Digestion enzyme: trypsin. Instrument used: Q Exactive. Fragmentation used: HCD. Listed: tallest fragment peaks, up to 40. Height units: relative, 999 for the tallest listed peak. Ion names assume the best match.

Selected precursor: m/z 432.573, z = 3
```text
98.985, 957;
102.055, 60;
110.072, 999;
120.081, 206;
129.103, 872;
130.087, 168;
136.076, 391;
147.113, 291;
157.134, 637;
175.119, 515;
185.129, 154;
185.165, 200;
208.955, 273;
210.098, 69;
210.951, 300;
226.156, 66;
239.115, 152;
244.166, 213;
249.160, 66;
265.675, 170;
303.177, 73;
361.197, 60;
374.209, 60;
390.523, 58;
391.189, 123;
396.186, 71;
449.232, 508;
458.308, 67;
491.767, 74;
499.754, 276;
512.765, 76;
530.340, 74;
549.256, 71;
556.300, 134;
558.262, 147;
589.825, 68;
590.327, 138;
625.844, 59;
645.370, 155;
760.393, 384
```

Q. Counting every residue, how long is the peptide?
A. 11 residues long.

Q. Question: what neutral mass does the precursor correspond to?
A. 1294.697 Da, obtained as 3 × (m/z − 1.00728).

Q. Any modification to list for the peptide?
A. No, none.

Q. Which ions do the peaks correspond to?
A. [(175.119, "y1 +R"), (303.177, "y2 +Q"), (530.340, "y4 +VK"), (265.675, "y4^2+"), (645.370, "y5 +D"), (760.393, "y6 +D"), (449.232, "y7^2+ +H"), (499.754, "y8^2+ +T"), (556.300, "y9^2+ +L"), (185.129, "b2 +AL"), (157.134, "a2"), (239.115, "internal TH"), (110.072, "immonium H")]

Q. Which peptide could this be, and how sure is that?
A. ALLTHDDVKQR, 0.99

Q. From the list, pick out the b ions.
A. b2.